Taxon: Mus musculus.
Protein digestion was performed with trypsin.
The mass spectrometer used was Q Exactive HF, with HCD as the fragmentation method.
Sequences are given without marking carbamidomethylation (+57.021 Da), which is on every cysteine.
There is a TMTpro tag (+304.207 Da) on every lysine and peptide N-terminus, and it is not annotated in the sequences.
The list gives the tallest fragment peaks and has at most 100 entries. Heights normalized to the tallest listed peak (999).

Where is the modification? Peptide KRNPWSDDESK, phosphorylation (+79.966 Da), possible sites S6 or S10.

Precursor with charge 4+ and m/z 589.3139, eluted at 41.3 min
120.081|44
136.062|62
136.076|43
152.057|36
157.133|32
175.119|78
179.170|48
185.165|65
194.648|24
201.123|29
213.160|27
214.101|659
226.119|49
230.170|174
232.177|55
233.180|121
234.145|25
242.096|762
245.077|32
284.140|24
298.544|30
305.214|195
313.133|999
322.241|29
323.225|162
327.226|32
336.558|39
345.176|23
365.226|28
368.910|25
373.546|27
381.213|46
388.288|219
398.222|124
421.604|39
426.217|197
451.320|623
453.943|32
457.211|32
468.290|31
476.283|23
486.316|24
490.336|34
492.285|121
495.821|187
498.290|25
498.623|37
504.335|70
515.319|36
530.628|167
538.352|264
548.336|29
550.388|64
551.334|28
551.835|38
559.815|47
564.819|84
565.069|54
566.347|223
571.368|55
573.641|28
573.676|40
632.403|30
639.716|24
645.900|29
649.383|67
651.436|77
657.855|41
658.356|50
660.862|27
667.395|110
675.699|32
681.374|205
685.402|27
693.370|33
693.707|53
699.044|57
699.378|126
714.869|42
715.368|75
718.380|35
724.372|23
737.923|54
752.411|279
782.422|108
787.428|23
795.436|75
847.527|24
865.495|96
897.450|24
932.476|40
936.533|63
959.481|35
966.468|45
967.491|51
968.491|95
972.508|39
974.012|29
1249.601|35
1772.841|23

Agreement with y2 at 538.352, y3 at 667.395 and y4 at 782.422 is found for S6 but not for S10. The peptide is KRNPWS[+79.9663]DDESK, with the modification on S6.

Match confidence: very high, 99%
What each peak is: [(451.320, "y1"), (538.352, "y2"), (305.214, "intact tag"), (495.821, "b3-NH3^2"), (667.395, "y3"), (782.422, "y4"), (564.819, "prec-H3PO4^4"), (795.436, "b8-H3PO4^2"), (504.335, "b3^2"), (649.383, "y3-H2O"), (565.069, "prec-H3PO4^4 13C"), (737.923, "b7-H3PO4^2"), (966.468, "y6-H3PO4"), (336.558, "b3^3"), (1249.601, "y8-H3PO4"), (298.544, "b2^3"), (645.900, "b5^2"), (368.910, "b4^3"), (897.450, "y5")]